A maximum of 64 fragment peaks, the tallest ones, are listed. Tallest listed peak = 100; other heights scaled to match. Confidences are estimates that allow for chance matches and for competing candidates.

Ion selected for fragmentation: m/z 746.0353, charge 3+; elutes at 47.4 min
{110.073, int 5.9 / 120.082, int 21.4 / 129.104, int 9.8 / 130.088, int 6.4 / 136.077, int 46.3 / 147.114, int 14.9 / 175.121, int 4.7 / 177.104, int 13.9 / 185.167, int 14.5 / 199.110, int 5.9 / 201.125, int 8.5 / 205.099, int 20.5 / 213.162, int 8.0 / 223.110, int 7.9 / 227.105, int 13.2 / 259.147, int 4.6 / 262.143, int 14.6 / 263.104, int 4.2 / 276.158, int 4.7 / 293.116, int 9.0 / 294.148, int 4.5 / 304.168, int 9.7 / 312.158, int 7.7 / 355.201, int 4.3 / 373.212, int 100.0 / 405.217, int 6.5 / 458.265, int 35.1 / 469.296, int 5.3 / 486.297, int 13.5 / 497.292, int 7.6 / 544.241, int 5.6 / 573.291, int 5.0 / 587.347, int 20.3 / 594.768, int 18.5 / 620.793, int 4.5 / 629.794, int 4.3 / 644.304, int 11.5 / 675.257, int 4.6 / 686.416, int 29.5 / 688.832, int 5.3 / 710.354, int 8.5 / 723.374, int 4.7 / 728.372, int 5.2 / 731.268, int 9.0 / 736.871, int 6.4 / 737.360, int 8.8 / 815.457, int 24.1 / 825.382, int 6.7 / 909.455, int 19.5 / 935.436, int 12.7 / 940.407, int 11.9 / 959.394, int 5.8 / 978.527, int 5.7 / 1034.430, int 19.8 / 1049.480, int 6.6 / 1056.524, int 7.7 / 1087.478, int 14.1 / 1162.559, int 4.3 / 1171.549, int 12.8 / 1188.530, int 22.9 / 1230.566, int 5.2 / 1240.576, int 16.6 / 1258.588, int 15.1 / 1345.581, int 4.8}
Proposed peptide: VIFHPEGEFDSYEVTIPEK
Estimated probability: 0.99
Lower-ranked matches: none found
Mass error: +4.7 ppm
Intensity explained: 59%
Protein match: Disintegrin and metalloproteinase domain-containing protein 30 (ADAM30, Q9UKF2)
Protein's organism: Homo sapiens
Peak identities: [(373.212, "y3"), (136.077, "immonium Y"), (686.416, "y6"), (815.457, "y7"), (120.082, "immonium F"), (587.347, "y5"), (909.455, "b8"), (1240.576, "b11-18"), (1258.588, "b11"), (147.114, "y1"), (185.167, "a2"), (486.297, "y4"), (227.105, "int PE"), (1171.549, "b10"), (129.104, "y1-18"), (293.116, "int YE"), (201.125, "int VT"), (213.162, "b2"), (1056.524, "b9"), (497.292, "b4"), (825.382, "b14(2+)"), (130.088, "y1-17"), (199.110, "int PE-28"), (110.073, "immonium H"), (978.527, "y8"), (469.296, "a4"), (276.158, "y2"), (620.793, "b11-18(2+)"), (355.201, "y3-18"), (629.794, "b11(2+)"), (263.104, "int FD")]

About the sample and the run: Organism: Homo sapiens. The fragmentation method was HCD.